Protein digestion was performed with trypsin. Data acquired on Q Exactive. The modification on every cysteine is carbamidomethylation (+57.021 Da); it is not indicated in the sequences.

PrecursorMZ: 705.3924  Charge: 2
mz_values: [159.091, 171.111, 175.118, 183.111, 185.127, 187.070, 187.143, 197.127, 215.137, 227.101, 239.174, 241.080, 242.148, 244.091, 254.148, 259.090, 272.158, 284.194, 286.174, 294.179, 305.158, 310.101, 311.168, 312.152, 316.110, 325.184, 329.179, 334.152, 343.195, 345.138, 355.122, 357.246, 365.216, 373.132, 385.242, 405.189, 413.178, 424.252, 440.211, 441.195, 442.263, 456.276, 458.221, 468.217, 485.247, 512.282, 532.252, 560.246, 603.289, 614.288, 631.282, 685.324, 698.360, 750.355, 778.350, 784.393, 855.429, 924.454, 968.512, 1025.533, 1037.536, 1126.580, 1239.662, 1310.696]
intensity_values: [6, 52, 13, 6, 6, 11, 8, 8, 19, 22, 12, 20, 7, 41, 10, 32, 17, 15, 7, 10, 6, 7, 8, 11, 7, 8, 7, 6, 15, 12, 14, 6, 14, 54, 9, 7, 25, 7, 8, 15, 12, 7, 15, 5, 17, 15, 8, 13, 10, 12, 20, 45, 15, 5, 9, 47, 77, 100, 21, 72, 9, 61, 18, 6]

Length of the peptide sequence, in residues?
The peptide has 13 residues.

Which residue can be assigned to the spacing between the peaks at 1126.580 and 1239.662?
The gap is 113.082, which matches leucine or isoleucine (L/I), residue mass 113.084.

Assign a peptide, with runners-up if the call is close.
  VALTGLAVAEYFR 0.99

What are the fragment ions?
171.111  b2
175.118  y1
185.127  int AL
187.143  int LT-CO
197.127  int LT-H2O
215.137  int LT
242.148  int GLA
254.148  int LTG-H2O
272.158  int LTG
284.194  b3
286.174  int ALT
305.158  y2-NH3
343.195  int ALTG
357.246  a4
385.242  b4
424.252  b5-H2O
442.263  b5
468.217  y3-NH3
485.247  y3
614.288  y4
685.324  y5
784.393  y6
855.429  y7
968.512  y8
1025.533  y9
1126.580  y10
1239.662  y11
1310.696  y12